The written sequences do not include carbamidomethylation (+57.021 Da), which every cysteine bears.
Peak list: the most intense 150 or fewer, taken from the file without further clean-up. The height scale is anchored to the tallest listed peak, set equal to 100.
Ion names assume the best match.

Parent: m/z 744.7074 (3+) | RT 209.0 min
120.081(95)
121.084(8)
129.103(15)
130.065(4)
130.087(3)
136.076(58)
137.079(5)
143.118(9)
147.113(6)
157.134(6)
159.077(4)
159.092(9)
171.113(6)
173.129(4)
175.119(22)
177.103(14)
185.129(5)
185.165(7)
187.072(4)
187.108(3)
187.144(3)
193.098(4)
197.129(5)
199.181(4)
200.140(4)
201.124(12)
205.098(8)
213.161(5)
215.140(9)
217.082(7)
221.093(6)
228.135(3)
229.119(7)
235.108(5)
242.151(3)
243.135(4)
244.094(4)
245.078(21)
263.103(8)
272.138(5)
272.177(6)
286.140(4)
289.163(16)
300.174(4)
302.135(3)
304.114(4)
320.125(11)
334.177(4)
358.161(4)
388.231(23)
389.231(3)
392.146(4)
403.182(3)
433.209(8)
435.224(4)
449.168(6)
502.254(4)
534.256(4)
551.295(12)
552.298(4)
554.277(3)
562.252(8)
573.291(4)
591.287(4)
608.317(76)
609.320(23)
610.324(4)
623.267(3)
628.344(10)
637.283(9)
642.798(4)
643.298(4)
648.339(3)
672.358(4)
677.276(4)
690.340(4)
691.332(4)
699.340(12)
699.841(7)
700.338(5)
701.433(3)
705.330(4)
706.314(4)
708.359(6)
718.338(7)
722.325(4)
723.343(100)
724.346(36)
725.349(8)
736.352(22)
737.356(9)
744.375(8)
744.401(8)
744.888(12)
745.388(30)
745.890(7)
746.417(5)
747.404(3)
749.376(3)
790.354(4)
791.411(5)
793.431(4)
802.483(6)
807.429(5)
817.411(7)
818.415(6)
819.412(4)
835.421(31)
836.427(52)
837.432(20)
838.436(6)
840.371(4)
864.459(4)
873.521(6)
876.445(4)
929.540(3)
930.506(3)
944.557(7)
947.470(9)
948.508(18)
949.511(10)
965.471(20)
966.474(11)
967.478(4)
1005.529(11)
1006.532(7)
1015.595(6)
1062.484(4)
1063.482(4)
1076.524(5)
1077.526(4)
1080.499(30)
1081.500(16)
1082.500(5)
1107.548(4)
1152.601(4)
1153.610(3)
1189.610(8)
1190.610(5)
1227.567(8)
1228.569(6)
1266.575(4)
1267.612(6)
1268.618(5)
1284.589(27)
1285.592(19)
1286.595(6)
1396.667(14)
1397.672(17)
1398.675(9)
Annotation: 175.119: y_1, 289.163: y_2, 388.231: y_3, 551.295: y_4, 608.317: y_5, 723.343: y_6, 836.427: y_7, 965.471: y_8, 1080.499: y_9, 1227.567: y_10, 1284.589: y_11, 642.798: y_11++, 1397.672: y_12, 699.340: y_12++, 221.093: b_2, 334.177: b_3, 435.224: b_4, 637.283: b_6, 736.352: b_7, 835.421: b_8, 948.508: b_9, 1005.529: b_10, 1152.601: b_11, 1267.612: b_12, 1396.667: b_13, 272.138: y_2-NH3, 591.287: y_5-NH3, 705.330: y_6-H2O, 706.314: y_6-NH3, 1062.484: y_9-H2O, 1266.575: y_11-H2O, 690.340: y_12-H2O++, 718.338: b_7-H2O, 817.411: b_8-H2O, 193.098: a_2, 708.359: a_7, 807.429: a_8, 143.118: internal GI-CO, 171.113: internal GI, 177.103: internal GF-CO, 185.165: internal VL-CO, 187.144: internal IT-CO, 197.129: internal IT-H2O, 201.124: internal LD-CO, 205.098: internal GF, 213.161: internal VL, 215.140: internal IT, 217.082: internal DE-CO, 229.119: internal LD, 235.108: internal FD-CO, 243.135: internal EL, 245.078: internal DE, 263.103: internal FD, 286.140: internal LDG, 302.135: internal SDV, 304.114: internal TSD, 320.125: internal GFD, 358.161: internal DEL, 392.146: internal FDE, 403.182: internal TSDV, 433.209: internal LGFD, 449.168: internal GFDE, 120.081: immonium F, 136.076: immonium Y, 121.084: immonium F isotope, 137.079: immonium Y isotope, 389.231: y_3 isotope, 552.298: y_4 isotope, 609.320: y_5 isotope, 610.324: y_5 2nd isotope, 643.298: y_11++ isotope, 699.841: y_12++ isotope, 700.338: y_12++ 2nd isotope, 724.346: y_6 isotope, 725.349: y_6 2nd isotope, 737.356: b_7 isotope, 818.415: b_8-H2O isotope, 819.412: b_8-H2O 2nd isotope, 837.432: y_7 isotope, 838.436: y_7 2nd isotope, 949.511: b_9 isotope, 966.474: y_8 isotope, 967.478: y_8 2nd isotope, 1006.532: b_10 isotope, 1063.482: y_9-H2O isotope, 1081.500: y_9 isotope, 1082.500: y_9 2nd isotope, 1153.610: b_11 isotope, 1228.569: y_10 isotope, 1268.618: b_12 isotope, 1285.592: y_11 isotope, 1286.595: y_11 2nd isotope, 1398.675: y_12 isotope
Candidates: {"YGITSDVVLGFDELDGYVNR": 0.99}
Formula: C100H150N24O34; Theoretical neutral mass: 2231.0746 Da; Error: +11.5 ppm; Share of listed intensity explained: 79%; From protein: Aldose 1-epimerase (101741280, A0A8R2AIQ5); Measured neutral mass: 2231.100 Da

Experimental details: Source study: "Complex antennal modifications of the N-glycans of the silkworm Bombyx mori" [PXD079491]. The biological source of the sample is Bombyx mori. The sample: extract: HILIC glycopeptide enrichment, trypsin in-solution digest. The protease here was trypsin. Instrument and fragmentation method: Q Exactive HF, HCD.